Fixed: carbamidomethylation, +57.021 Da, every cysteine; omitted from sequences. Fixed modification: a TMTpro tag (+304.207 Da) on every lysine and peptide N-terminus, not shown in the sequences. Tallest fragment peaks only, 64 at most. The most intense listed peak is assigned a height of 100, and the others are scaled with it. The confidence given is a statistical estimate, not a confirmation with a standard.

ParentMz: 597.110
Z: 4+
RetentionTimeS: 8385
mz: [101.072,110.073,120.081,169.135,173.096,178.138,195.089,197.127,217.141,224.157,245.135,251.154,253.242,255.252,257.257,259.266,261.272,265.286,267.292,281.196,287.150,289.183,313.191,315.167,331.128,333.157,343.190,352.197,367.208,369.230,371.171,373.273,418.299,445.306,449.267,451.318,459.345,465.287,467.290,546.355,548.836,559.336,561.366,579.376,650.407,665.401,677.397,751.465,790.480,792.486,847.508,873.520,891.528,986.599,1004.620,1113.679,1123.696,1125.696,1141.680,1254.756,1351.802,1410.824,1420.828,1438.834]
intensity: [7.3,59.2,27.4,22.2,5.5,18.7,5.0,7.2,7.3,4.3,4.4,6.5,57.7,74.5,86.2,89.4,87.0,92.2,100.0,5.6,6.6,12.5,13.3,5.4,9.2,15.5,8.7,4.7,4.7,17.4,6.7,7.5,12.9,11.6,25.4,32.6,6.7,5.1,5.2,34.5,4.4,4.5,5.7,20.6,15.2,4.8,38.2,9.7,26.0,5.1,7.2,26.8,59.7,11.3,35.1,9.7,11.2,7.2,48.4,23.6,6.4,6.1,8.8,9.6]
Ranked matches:
#1 LQMITIHLPSPVTAQK	confident, 99%
Elemental formula: C96[13C]14H187N23[15N]4O28S
Theoretical neutral mass: 2384.4111 Da
Bond coverage: 14 of 15
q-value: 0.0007
Measured neutral mass: 2384.411 Da
Residues the ladder does not order: P11-V12
Ion assignments: b5 (891.53); imm(H) (110.07); b7 (1141.68); b3 (677.40); b6 (1004.62); b2 (546.36); y1 (451.32); b5-H2O (873.52); b4 (790.48); b8 (1254.76); y2 (579.38); y3 (650.41); b1 (418.30); b6-H2O (986.60); a7 (1113.68); y4 (751.47); b10 (1438.83); b10-H2O (1420.83); imm(Q) (101.07); b9 (1351.80); y2-H2O (561.37); y6-H2O++ (465.29); internal TIH (352.20)

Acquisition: Sample from Cricetulus griseus. Sample details: run type: fraction series; strain: CHO-K1 GS; material: cells; extract: tryptic peptides, high pH reversed-phase fraction; fraction: fraction 4. The proteins underwent trypsin digestion. The mass spectrometer was timsTOF Pro.